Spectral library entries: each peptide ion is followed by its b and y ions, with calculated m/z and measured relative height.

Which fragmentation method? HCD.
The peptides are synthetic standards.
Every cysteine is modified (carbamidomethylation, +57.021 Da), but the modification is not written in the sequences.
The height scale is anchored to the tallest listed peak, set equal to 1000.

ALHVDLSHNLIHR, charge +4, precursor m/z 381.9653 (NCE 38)
156.5926 | 100 <y2^2>
175.1190 | 1000 <y1>
185.1284 | 40 <b2>
263.8208 | 20 <y6^3>
268.6450 | 20 <b5^2>
312.1779 | 930 <y2>
322.1874 | 320 <b3>
395.2275 | 210 <y6^2>
421.2558 | 50 <b4>
425.2619 | 460 <y3>
438.7436 | 110 <y7^2>
494.2540 | 40 <b9^2>
495.2856 | 20 <y8^2>
536.2827 | 170 <b5>
538.3460 | 440 <y4>
552.7991 | 50 <y9^2>
602.3333 | 20 <y10^2>
649.3668 | 40 <b6>
652.3889 | 800 <y5>
736.3988 | 60 <b7>
789.4478 | 100 <y6>
876.4799 | 110 <y7>
989.5639 | 20 <y8>
1104.5908 | 20 <y9>

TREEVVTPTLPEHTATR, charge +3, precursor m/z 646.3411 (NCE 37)
175.1190 | 80 <y1>
258.1561 | 20 <b2>
276.1666 | 30 <y2>
293.1588 | 150 <y5^2>
347.2037 | 60 <y3>
357.6801 | 30 <y6^2>
387.1987 | 20 <b3>
406.2065 | 250 <y7^2>
408.2165 | 70 <b7^2>
448.2514 | 200 <y4>
462.7485 | 30 <y8^2>
507.2667 | 10 <b9^2>
516.2413 | 160 <b4>
561.7988 | 20 <y10^2>
585.3104 | 330 <y5>
615.3097 | 300 <b5>
714.3781 | 400 <b6>
811.4057 | 1000 <y7>
815.4258 | 320 <b7>
924.4897 | 90 <y8>
1013.5262 | 170 <b9>
1025.5375 | 60 <y9>
1122.5902 | 110 <y10>
1126.6102 | 50 <b10>
1223.6378 | 10 <y11>

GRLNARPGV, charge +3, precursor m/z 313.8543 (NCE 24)
118.0863 | 100 <y1>
175.1077 | 20 <y2>
214.1299 | 110 <b2>
272.1605 | 300 <y3>
327.2139 | 60 <b3>
334.7012 | 610 <b6^2>
383.2275 | 30 <b7^2>
411.7383 | 1000 <b8^2>
428.2616 | 120 <y4>
441.2568 | 90 <b4>
499.2987 | 200 <y5>
512.2939 | 90 <b5>
613.3416 | 30 <y6>

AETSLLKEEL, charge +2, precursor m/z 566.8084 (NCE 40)
132.1019 | 400 <y1>
201.0870 | 1000 <b2>
261.1445 | 20 <y2>
302.1347 | 120 <b3>
389.1667 | 20 <b4>
390.1871 | 60 <y3>
501.2611 | 50 <b9^2>
502.2508 | 30 <b5>
518.2820 | 620 <y4>
615.3348 | 20 <b6>
631.3661 | 300 <y5>
744.4502 | 80 <y6>
831.4822 | 60 <y7>
872.4724 | 50 <b8>
932.5299 | 40 <y8>
1001.5150 | 10 <b9>

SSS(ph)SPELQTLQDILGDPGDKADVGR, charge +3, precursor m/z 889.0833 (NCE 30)
175.0713 | 153 <b2>
331.2088 | 153 <y3>
457.7382 | 835 <y9^2>
543.7623 | 153 <y11^2>
600.3044 | 200 <y12^2>
656.8464 | 141 <y13^2>
714.3599 | 118 <y14^2>
778.3892 | 259 <y15^2>
834.9312 | 200 <y16^2>
885.4550 | 859 <y17^2>
914.4690 | 812 <y9>
949.4843 | 765 <y18^2>
1006.0264 | 470 <y19^2>
1070.5476 | 329 <y20^2>
1086.5175 | 282 <y11>
1119.0741 | 1000 <y21^2>
1162.5901 | 153 <y22^2>
1199.6014 | 141 <y12>
1246.0654 | 106 <b24^2>

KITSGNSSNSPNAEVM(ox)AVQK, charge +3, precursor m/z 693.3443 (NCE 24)
147.1128 | 70 <y1>
242.1863 | 30 <b2>
275.1714 | 90 <y2>
296.6598 | 10 <y5^2>
343.2340 | 50 <b3>
346.1940 | 40 <y6^2>
374.2398 | 40 <y3>
430.2660 | 20 <b4>
445.2223 | 30 <b9^2>
445.2769 | 80 <y4>
446.2339 | 40 <y8^2>
488.7383 | 290 <b10^2>
537.2647 | 30 <b11^2>
551.7817 | 1000 <y10^2>
592.3123 | 190 <y5>
594.2862 | 80 <b12^2>
595.2977 | 180 <y11^2>
601.3304 | 40 <b6>
629.8047 | 170 <b13^2>
652.3192 | 10 <y12^2>
691.3807 | 310 <y6>
694.3260 | 70 <b14^2>
739.3512 | 10 <y14^2>
743.8602 | 20 <b15^2>
775.3945 | 70 <b8>
817.3779 | 20 <b16^2>
820.4233 | 290 <y7>
824.8834 | 10 <y16^2>
852.8965 | 30 <b17^2>
868.3994 | 10 <y17^2>
889.4374 | 190 <b9>
891.4604 | 200 <y8>
902.4307 | 20 <b18^2>
918.9233 | 20 <y18^2>
966.4600 | 20 <b19^2>
976.4694 | 520 <b10>
1005.5034 | 130 <y9>
1102.5562 | 270 <y10>
1187.5651 | 30 <b12>
1189.5881 | 30 <y11>
1258.6022 | 20 <b13>
1303.6311 | 10 <y12>
1387.6448 | 10 <b14>

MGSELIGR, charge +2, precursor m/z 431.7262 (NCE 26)
175.1190 | 20 <y1>
189.0692 | 200 <b2>
232.1404 | 160 <y2>
276.1013 | 80 <b3>
337.6952 | 20 <y6^2>
345.2245 | 230 <y3>
405.1439 | 40 <b4>
458.3085 | 310 <y4>
518.2279 | 30 <b5>
587.3511 | 170 <y5>
674.3832 | 380 <y6>
731.4046 | 1000 <y7>